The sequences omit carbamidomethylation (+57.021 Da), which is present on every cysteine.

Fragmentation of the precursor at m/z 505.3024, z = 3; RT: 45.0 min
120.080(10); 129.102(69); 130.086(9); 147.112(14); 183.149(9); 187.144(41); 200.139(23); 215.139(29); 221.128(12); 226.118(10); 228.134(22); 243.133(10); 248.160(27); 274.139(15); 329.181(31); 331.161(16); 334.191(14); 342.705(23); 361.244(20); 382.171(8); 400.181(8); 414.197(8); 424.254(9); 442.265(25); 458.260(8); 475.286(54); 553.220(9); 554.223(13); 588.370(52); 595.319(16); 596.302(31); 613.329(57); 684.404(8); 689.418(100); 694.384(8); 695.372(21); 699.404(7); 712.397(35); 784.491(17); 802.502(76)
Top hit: AKLENGVLTINLTK - confident
Mods: none
Precursor mass error: -1.4 ppm
Matched intensity: 85%
Cleavages seen: 10 of 13
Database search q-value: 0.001
Order not fixed by the main ion series: A1-K2, L3-E4, N5-G6
Fragment matches:
ion	m/z
y1-H2O	129.102
y1-NH3	130.086
y1	147.112
int(LT-CO)	187.144
b2	200.139
int(LT)	215.139
int(IN)	228.134
int(LE)	243.133
y2	248.160
int(TIN)	329.181
y3	361.244
int(ENGV)	400.181
int(LENG)	414.197
b4-H2O	424.254
b4	442.265
y4-NH3	458.260
y4	475.286
y5	588.370
b6-H2O	595.319
b6-NH3	596.302
b6	613.329
b13^2	684.404
y6	689.418
b7-H2O	694.384
b7-NH3	695.372
b7	712.397
y7-H2O	784.491
y7	802.502

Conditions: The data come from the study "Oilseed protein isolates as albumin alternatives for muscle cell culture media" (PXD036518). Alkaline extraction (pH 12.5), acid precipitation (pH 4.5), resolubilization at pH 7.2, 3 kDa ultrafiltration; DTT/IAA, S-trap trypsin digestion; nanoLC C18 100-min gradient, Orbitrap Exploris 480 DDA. Conditions of this sample: organism: Brassica napus; material: rapeseed protein isolate; extract: alkaline extraction, acid precipitation, soluble at pH 7.2, ultrafiltration 3 kDa. The proteins had been digested by trypsin. Instrument: Orbitrap Exploris 480, HCD.